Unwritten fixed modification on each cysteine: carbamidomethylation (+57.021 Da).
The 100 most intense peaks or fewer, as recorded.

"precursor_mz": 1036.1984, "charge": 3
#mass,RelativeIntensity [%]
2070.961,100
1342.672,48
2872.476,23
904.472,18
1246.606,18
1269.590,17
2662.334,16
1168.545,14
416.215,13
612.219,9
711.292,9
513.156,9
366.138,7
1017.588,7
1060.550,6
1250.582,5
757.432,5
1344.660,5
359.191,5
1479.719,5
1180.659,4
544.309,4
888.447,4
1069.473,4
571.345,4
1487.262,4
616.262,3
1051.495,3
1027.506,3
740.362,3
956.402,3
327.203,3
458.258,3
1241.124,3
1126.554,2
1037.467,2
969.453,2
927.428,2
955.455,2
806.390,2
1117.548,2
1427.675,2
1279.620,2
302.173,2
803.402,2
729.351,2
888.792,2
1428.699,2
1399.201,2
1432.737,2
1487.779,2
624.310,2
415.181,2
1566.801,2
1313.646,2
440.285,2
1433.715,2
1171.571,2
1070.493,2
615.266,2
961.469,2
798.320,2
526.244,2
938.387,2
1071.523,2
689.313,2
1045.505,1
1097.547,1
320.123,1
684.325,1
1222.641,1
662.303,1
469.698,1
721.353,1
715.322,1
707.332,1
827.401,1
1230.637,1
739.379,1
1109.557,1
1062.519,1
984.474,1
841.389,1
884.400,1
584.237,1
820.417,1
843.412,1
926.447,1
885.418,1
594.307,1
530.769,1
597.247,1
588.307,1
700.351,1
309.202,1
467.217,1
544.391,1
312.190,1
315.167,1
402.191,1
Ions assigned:
359.191 y3 +DPK
458.258 y4 +V
571.345 y5 +I
757.432 y7 +SV
1017.588 y9 +LF
1180.659 y10 +Y
1566.801 y14
320.123 b3 +FDG
1313.646 b12
1427.675 b13 +N
1045.505 b19++
327.203 y6-NH3++
955.455 b18-NH3++
Best candidate: FDGNTLQTTHVVNLGSNQYLFSVIVDPK [probable]
Monoisotopic mass: 3105.5771 Da | Mass error: -1.2 ppm | Intensity explained: 8% | Backbone bonds with an ion: 10 of 27 | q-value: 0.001 | From protein: NudC domain-containing protein 1 (Nudcd1, Q6PIP5) | Position in protein: 422-449 | Protein's organism: Mus musculus

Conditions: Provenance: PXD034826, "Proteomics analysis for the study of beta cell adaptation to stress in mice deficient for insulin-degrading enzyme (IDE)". The sample under study is from Mus musculus. The proteins underwent trypsin digestion. The instrument in this experiment was timsTOF. These are deconvoluted peaks, so an ion of higher charge, the precursor included, can appear at its 1+ m/z.